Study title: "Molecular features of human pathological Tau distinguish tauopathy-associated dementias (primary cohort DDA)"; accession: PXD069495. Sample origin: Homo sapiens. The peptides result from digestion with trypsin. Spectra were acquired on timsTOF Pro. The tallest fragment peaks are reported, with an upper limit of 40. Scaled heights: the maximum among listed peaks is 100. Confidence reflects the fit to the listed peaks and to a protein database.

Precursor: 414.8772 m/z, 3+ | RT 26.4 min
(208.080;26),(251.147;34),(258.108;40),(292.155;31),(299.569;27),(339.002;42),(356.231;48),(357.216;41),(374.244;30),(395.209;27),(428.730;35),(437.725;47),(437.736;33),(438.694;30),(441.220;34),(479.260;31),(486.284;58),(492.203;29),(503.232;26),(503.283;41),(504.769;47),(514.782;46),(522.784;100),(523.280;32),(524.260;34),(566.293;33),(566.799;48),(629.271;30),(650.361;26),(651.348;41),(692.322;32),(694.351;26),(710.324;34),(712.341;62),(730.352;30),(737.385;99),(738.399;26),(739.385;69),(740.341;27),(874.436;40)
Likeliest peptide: (pyro)-ESGLHSFEQVK
Certainty: 0.80
Peak labels: y3-18 (356.231); y3-17 (357.216); y3 (374.244); y7^2+ (437.725); y4 (503.283); y9^2+ (522.784); y10^2+ (566.293); y5 (650.361); a7 (712.341); y6 (737.385); b7 (740.341); y7 (874.436)